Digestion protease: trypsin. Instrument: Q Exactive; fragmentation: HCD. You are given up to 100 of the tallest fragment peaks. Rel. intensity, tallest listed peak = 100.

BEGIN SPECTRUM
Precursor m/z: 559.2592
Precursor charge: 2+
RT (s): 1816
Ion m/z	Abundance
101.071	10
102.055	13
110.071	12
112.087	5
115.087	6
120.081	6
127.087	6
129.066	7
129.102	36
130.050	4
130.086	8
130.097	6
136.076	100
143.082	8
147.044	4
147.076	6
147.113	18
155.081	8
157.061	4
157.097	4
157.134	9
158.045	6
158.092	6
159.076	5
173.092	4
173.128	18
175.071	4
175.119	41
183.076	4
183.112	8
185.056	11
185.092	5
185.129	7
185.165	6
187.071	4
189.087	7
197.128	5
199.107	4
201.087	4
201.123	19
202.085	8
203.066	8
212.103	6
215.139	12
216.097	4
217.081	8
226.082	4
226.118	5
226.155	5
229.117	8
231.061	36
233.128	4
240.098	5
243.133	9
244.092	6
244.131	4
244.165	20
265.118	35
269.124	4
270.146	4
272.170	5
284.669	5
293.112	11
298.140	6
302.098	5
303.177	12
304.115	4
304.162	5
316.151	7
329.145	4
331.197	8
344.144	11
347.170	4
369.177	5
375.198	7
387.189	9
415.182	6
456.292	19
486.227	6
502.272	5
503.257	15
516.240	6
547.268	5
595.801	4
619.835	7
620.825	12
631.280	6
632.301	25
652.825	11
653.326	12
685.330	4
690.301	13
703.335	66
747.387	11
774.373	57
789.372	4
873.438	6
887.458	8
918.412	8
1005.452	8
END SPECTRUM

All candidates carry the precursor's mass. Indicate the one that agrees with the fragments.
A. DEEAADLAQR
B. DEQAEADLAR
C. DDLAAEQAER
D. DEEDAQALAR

C, DDLAAEQAER. Matched b and y ions stand at 3 for A, 2 for B, 11 for C and 2 for D.

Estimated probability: 0.99
Ions assigned: 101.07 (Q immonium); 102.06 (E immonium); 112.09 (R-NH3 immonium); 158.09 (y1-NH3+); 175.12 (y1+); 203.07 (a2+); 231.06 (b2+); 304.16 (y2+); 316.15 (a3+); 329.15 (internal AEQ); 344.14 (b3+); 375.20 (y3+); 387.19 (a4+); 415.18 (b4+); 503.26 (y4+); 632.30 (y5+); 685.33 (y6-H2O+); 703.34 (y6+); 774.37 (y7+); 887.46 (y8+)